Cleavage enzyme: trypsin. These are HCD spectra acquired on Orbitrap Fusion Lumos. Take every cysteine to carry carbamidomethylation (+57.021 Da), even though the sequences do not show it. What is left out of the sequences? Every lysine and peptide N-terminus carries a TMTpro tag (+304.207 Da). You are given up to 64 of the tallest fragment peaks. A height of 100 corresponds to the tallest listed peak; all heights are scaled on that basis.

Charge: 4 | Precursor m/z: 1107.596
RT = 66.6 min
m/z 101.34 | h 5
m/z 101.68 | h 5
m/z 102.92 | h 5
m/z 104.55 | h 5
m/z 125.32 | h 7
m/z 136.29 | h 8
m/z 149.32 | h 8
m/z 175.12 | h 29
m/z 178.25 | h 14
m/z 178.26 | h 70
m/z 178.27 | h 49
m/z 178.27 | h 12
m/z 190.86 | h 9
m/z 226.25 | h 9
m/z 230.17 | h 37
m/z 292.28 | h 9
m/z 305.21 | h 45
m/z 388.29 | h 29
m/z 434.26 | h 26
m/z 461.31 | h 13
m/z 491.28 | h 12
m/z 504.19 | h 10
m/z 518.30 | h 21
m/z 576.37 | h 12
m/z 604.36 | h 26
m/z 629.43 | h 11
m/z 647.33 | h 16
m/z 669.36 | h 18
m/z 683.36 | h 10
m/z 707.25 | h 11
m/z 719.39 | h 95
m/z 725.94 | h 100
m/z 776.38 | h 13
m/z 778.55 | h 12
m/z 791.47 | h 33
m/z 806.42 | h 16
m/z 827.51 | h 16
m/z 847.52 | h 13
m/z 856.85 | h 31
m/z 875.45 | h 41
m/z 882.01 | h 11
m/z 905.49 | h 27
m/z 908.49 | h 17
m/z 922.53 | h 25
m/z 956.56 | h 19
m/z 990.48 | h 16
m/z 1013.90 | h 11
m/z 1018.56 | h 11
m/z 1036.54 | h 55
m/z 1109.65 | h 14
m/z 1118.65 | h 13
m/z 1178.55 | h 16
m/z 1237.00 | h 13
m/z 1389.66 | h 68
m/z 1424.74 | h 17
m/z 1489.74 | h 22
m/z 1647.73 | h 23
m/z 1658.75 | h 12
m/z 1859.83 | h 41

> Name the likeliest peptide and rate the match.
EGLN[Deamidated]SVIKPTQYKPVPDEEPNSTDVEETLER (high, 90%)

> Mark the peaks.
175.12 y1 | 518.30 y4 | 647.33 y5 | 776.38 y6 | 875.45 y7 | 990.48 y8 | 1178.55 y10 | 1389.66 y12 | 1647.73 y14 | 1859.83 y16 | 1237.00 y27 3+ | 434.26 b1 | 491.28 b2 | 604.36 b3 | 719.39 b4 | 806.42 b5 | 905.49 b6 | 1018.56 b7 | 725.94 b8 2+ | 791.47 b13 3+ | 856.85 b15 3+ | 576.37 a3 | 629.43 KPV internal | 922.53 PTQYK internal | 305.21 whole tag